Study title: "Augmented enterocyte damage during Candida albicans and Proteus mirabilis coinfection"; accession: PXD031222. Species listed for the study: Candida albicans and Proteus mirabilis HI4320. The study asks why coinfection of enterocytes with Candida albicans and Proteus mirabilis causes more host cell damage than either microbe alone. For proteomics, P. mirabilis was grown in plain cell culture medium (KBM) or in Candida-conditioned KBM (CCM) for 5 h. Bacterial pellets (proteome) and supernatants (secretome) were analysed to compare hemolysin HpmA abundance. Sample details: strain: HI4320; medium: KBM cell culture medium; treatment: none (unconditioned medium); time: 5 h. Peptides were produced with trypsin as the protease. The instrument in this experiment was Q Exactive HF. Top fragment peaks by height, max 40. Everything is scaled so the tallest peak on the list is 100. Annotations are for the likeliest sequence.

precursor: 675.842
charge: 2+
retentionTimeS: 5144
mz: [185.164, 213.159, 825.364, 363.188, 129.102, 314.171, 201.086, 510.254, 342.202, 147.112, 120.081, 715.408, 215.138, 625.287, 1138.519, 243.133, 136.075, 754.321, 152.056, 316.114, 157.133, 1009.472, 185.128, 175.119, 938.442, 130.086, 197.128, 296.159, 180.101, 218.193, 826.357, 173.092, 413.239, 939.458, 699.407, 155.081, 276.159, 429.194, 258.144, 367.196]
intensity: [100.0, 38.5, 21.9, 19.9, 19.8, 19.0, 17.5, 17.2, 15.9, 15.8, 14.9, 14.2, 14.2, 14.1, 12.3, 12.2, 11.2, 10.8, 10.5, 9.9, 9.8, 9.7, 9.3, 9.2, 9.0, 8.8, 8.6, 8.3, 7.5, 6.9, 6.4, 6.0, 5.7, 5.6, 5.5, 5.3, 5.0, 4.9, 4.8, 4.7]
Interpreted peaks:
* 147.112 = y1
* 276.159 = y2
* 363.188 = y3
* 510.254 = y4
* 625.287 = y5
* 754.321 = y6
* 825.364 = y7
* 938.442 = y8
* 1009.472 = y9
* 1138.519 = y10
* 213.159 = b2
* 342.202 = b3
* 413.239 = b4
* 129.102 = y1-H2O
* 130.086 = y1-NH3
* 258.144 = y2-H2O
* 185.164 = a2
* 157.133 = internal-AL-CO
* 173.092 = internal-EA-CO
* 185.128 = internal-AL
* 201.086 = internal-EA
* 215.138 = internal-IE-CO
* 243.133 = internal-IE
* 296.159 = internal-IEA-H2O
* 314.171 = internal-IEA
* 316.114 = internal-AED
* 429.194 = internal-LAED
* 120.081 = F immonium
Putative peptide: VIEALAEDFSEK
Estimated confidence: high
Elemental formula: C60H95N13O22
Share of listed intensity explained: 83%
Bond coverage: 10 of 11
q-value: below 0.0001
Protein: Glutamine--fructose-6-phosphate aminotransferase [isomerizing] (glmS, B4F0F0)
Taxon: Proteus mirabilis
Residues whose order the peaks leave open: V1-I2